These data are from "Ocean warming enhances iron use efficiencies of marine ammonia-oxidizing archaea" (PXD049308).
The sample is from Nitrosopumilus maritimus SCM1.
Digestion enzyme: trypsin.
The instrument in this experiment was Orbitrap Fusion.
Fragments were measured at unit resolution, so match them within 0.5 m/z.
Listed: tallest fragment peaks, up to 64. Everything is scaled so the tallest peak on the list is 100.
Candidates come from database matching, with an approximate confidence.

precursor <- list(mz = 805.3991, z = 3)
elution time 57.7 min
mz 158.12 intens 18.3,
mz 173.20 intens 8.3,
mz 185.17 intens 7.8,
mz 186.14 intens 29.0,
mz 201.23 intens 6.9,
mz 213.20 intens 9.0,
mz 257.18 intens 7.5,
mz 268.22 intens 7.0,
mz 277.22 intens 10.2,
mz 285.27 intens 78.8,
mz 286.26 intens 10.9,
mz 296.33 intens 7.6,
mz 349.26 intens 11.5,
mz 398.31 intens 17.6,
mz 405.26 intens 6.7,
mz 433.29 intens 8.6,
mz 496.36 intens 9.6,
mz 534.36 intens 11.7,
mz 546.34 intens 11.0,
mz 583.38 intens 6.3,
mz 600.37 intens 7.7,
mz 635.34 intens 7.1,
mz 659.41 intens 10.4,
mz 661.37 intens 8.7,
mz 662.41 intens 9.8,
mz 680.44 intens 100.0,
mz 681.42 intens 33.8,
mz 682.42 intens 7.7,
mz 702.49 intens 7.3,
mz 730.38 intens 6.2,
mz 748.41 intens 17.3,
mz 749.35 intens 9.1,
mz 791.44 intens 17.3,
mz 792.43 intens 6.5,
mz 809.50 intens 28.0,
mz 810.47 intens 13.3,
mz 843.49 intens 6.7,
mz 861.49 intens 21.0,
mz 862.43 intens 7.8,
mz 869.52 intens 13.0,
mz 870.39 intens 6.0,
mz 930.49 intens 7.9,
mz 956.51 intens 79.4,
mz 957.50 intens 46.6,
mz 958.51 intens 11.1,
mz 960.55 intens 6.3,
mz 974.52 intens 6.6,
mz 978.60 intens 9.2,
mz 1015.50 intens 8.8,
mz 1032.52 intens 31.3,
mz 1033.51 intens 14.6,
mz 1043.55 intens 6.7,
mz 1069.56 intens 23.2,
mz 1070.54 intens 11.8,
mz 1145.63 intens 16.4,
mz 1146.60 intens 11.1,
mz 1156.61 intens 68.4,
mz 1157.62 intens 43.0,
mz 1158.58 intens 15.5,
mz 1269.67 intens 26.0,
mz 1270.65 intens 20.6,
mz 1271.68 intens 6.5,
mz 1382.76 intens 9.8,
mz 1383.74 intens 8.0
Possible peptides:
  NAVISDPDGYLISLFEPSFSDK, probability 99%
Mods: none | Elemental formula: C110H164N24O37 | Calculated mass: 2413.1689 Da | Mass error: +2.7 ppm | Bonds covered: 14 of 21 | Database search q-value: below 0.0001 | Protein: Glyoxalase/bleomycin resistance protein/dioxygenase (Nmar_0853, A9A1B4) | Location: 102-123 | Organism: Nitrosopumilus maritimus | Precursor neutral mass: 2413.175 Da | Order taken from the database: N1-A2, S5-D6, P7-G9, P17-S18, S20-K22
Peak assignments:
y3	349.26
y4	496.36
y6	680.44
y7	809.50
y7^2	405.26
y8	956.51
y9	1069.56
y10	1156.61
y11	1269.67
y11^2	635.34
y12	1382.76
b2	186.14
b3	285.27
b4	398.31
b6	600.37
b9	869.52
b10	1032.52
b11	1145.63
y6-H2O	662.41
y7-H2O	791.44
b3-NH3	268.22
b10-NH3	1015.50
a2	158.12
a3	257.18
y6 M+1	681.42
y7 M+1	810.47
b9 M+1	870.39
y8 M+1	957.50
b10 M+1	1033.51
y9 M+1	1070.54
b11 M+1	1146.60
y10 M+1	1157.62
y11 M+1	1270.65
y12 M+1	1383.74